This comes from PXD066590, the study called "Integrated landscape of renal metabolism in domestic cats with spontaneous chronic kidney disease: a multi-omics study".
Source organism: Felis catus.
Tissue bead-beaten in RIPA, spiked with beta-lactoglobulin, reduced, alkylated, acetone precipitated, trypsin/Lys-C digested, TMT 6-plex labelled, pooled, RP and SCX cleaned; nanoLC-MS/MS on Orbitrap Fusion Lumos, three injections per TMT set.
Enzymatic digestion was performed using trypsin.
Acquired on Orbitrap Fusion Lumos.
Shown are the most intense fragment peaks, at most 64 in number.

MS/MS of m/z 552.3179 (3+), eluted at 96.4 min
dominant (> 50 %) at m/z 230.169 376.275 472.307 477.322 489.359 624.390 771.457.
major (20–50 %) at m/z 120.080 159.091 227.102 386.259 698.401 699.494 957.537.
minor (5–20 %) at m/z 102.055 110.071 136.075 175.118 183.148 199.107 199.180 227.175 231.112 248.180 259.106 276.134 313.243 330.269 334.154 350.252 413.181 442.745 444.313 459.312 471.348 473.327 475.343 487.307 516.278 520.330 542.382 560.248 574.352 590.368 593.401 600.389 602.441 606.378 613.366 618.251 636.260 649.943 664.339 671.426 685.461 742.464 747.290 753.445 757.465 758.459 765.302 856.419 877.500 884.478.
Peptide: NK[TMT6plex]PEWFFTK[TMT6plex] [almost certain]
Modifications: a TMT 6/10/11-plex tag on K2 and a TMT 6/10/11-plex tag on K9; Formula: C75[13C]8H121N15[15N]2O18; Mass error: +2.1 ppm; Bonds covered: 6 of 8; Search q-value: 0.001; Protein's organism: Felis catus; Precursor neutral mass: 1653.932 Da
Assigned peaks: imm E at 102.055; imm F at 120.080; imm W at 159.091; internal PE-CO at 199.107; internal PE at 227.102; tag ion at 230.169; internal WF at 334.154; y1 at 376.275; internal PEW at 413.181; b5 2+ at 442.745; a2 at 444.313; y2-H2O at 459.312; b2 at 472.307; y2 at 477.322; b6 2+ at 516.278; internal PEWF at 560.248; y3-H2O at 606.378; y3 at 624.390; b4 at 698.401; y4-H2O at 753.445; y4 at 771.457; b5 at 884.478; y5 at 957.537